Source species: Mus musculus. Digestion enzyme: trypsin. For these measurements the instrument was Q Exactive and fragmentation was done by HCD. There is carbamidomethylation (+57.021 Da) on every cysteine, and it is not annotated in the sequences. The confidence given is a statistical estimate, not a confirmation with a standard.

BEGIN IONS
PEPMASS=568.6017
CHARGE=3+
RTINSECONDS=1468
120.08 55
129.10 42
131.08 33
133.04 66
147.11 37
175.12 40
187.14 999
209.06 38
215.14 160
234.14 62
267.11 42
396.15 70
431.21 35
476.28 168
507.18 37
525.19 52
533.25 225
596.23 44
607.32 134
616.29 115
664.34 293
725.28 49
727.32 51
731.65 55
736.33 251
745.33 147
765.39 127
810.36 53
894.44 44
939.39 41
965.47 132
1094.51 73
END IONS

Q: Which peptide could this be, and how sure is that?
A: TLEEHEAETGMK[GG]SK 0.99

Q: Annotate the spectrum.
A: y1 +K (147.11) | y2 +S (234.14) | y3 +K[GG] (476.28) | y4 +M (607.32) | y5 +G (664.34) | y6 +T (765.39) | y7 +E (894.44) | y8 +A (965.47) | y9 +E (1094.51) | y10 2+ +H (616.29) | y12 2+ +EE (745.33) | b2 +TL (215.14) | b7 (810.36) | y1-H2O (129.10) | y12-H2O 2+ (736.33) | b12-NH3 2+ (727.32) | a2 (187.14) | int EH (267.11) | int EEH (396.15) | int GMK[GG] (431.21) | int EEHE (525.19)

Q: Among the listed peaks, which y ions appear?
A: y1, y2, y3, y4, y5, y6, y7, y8, y9, y10 and y12.

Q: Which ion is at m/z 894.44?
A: m/z 894.44, ion y7, the last 7 residues (ETGMKSK), charge 1+.

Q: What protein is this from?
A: Homeodomain-interacting protein kinase 3 (Hipk3, Q9ERH7), residues 448 to 461.